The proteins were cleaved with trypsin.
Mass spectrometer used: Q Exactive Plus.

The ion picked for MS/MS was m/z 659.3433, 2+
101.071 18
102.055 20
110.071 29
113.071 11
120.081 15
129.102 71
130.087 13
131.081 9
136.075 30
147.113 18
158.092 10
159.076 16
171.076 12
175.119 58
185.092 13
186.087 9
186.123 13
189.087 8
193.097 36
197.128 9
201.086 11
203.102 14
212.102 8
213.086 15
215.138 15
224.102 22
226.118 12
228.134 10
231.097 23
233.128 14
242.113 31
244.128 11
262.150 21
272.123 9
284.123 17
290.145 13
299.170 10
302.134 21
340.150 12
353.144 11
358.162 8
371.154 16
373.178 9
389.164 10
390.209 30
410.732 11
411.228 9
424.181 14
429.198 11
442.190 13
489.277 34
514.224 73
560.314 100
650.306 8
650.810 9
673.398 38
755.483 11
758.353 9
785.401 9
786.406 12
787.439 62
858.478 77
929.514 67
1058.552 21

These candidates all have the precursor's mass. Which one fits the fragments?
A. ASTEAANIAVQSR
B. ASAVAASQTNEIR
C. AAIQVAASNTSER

Answer: A
A count of matched b and y ions gives 12 for A, 2 for B and 1 for C.

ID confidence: very high, 99%
What each peak is:
101.071,imm Q
102.055,imm E
131.081,a2
158.092,y1-NH3
159.076,b2
171.076,int ST-H2O
175.119,y1
186.087,int AN
189.087,int ST
201.086,int EA
203.102,int TE-CO
213.086,int TE-H2O
228.134,int NI
231.097,int TE
242.113,b3-H2O
262.150,y2
272.123,int EAA
284.123,int TEA-H2O
299.170,int ANI
302.134,int TEA
371.154,b4-H2O
373.178,y3-NH3
389.164,b4
390.209,y3
442.190,b5-H2O
489.277,y4
560.314,y5
673.398,y6
787.439,y7
858.478,y8
929.514,y9
1058.552,y10